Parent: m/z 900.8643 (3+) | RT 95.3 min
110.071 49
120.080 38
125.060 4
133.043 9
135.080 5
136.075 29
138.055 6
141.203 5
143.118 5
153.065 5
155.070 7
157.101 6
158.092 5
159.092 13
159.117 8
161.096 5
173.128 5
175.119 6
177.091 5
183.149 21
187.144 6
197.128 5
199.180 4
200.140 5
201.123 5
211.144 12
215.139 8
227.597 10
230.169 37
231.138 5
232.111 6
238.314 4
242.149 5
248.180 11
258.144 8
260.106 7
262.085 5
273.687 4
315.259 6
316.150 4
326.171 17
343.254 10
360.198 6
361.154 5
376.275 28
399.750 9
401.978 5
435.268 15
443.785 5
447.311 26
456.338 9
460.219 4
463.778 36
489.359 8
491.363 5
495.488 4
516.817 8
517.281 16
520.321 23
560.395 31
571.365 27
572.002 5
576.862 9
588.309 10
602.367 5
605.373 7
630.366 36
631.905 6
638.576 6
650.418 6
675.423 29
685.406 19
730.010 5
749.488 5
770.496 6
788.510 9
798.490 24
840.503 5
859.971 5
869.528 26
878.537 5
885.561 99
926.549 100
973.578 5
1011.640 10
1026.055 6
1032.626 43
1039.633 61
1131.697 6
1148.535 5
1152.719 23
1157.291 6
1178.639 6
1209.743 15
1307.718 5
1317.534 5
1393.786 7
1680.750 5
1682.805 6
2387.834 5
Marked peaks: {"376.275": "y1", "447.311": "y2", "560.395": "y3", "675.423": "y4", "788.510": "y5", "885.561": "y6", "1032.626": "y7", "516.817": "y7++", "1131.697": "y8", "343.254": "b1", "456.338": "b2", "571.365": "b3", "685.406": "b5", "798.490": "b6", "869.528": "b7", "926.549": "b8", "1039.633": "b9", "1152.719": "b10", "1209.743": "b11", "770.496": "y5-H2O", "315.259": "a1", "1011.640": "a9", "173.128": "VT-CO internal", "183.149": "PI-CO internal", "201.123": "VT internal", "211.144": "PI internal", "232.111": "C[Carbamidomethyl]V-CO internal", "242.149": "GIA internal", "258.144": "GVT internal", "260.106": "C[Carbamidomethyl]V internal", "262.085": "TC[Carbamidomethyl] internal", "326.171": "PID internal", "361.154": "VTC[Carbamidomethyl] internal", "460.219": "VTC[Carbamidomethyl]V internal", "120.080": "immonium F", "133.043": "immonium C(cam)", "230.169": "tag ion"}
Best hit: [TMT6plex]-LIN[Deamidated]GGIAGLIGVTC[Carbamidomethyl]VFPIDLAK[TMT6plex]
Estimated confidence: 99%
Error: +0.3 ppm
Explained intensity: 60%
Cleavages seen: 18 of 21
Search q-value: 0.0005
Organism: Mus musculus
Residues whose order the peaks leave open: V12-C14

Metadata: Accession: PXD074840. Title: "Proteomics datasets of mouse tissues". Sample source (organism): Mus musculus. Tissue-resolved proteome and N-glycoproteome atlas of adult male and female C57BL/6N mice across many tissues. Each tissue was analysed as a TMT 11-plex set of five males and five females plus a pooled reference. Sample conditions: strain: C57BL/6N; sex: male and female mixed in TMT set. The protease used was trypsin. Instrument used: Orbitrap Exploris 240. Fragmentation used: HCD.